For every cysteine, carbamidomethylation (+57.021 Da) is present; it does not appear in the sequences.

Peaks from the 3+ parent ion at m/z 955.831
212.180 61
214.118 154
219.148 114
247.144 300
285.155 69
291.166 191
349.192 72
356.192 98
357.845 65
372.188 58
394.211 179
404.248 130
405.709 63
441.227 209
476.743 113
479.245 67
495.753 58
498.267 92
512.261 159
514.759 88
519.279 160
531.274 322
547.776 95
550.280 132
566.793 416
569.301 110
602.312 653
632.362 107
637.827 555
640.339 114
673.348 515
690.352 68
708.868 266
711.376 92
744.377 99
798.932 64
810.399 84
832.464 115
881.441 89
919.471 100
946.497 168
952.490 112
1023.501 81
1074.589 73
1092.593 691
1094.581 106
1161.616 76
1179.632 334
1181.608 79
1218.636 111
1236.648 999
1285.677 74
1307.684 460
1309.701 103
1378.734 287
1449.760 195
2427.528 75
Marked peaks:
291.166: y3
404.248: y4
519.279: y5
632.362: y6
832.464: y8
498.267: y9²⁺
1092.593: y10
1179.632: y11
1236.648: y12
1307.684: y13
1378.734: y14
1449.760: y15
247.144: b2
394.211: b3
919.471: b9
1074.589: y10-H2O
1161.616: y11-H2O
1218.636: y12-H2O
219.148: a2
214.118: internal AAA
285.155: internal AAAA
Ranked matches:
1. VFFPQSAAAAAAAAAAAAAGSPYSLLDLGSK: 99%
Formula: C130H201N33O40
Backbone bonds with an ion: 15 of 30
Protein: Transcription factor SOX-21 (SOX21, Q9Y651)
Protein positions: 148-178
Species: Homo sapiens
Neutral mass: 2864.471 Da

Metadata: The sample originates from Homo sapiens. Proteins were cut into peptides with trypsin. These are HCD spectra acquired on Q Exactive HF.